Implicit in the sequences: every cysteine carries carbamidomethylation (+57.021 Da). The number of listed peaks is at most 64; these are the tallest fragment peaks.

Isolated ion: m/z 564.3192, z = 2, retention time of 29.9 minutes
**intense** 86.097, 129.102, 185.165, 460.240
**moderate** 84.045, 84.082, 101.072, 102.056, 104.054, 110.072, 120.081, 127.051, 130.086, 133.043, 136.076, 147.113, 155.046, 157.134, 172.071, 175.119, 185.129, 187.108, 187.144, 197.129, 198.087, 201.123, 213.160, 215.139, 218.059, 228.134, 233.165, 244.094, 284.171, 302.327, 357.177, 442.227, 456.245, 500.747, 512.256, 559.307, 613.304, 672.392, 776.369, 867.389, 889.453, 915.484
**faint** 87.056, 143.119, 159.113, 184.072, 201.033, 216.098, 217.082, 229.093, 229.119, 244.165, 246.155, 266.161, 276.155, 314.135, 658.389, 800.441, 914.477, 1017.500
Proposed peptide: VLDQLVPSEK (almost certain, 99%)
Molecular formula: C50H86N12O17; Precursor mass error: +0.4 ppm; Cleavages seen: 7 of 9; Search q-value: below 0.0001; Neutral mass: 1126.624 Da
Peak identities: 84.045 (imm(E-H2O)), 84.082 (imm(K-NH3)), 86.097 (imm(L/I)), 101.072 (imm(Q)), 102.056 (imm(E)), 129.102 (y1-H2O), 130.086 (y1-NH3), 147.113 (y1), 185.165 (a2), 197.129 (int(VP)), 201.123 (int(LD-CO)), 213.160 (b2), 216.098 (int(DQ-CO)), 217.082 (int(SE)), 229.119 (int(LD)), 244.094 (int(DQ)), 276.155 (y2), 314.135 (int(PSE)), 357.177 (int(LDQ)), 442.227 (y4-H2O), 456.245 (b4), 460.240 (y4), 559.307 (y5), 672.392 (y6), 800.441 (y7), 915.484 (y8)
Probably mixed in: GNTNSVVQLYTHEAR [z=3] - 172.071 (b2), 175.119 (y1), 246.155 (y2), 512.256 (y4), 613.304 (y5), 776.369 (y6), 889.453 (y7)

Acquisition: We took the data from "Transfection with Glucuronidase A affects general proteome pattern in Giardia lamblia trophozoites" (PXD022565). Sample species: Giardia duodenalis assemblage B. The proteins had been digested by trypsin. The instrument in this experiment was Q Exactive HF; ions were fragmented by HCD.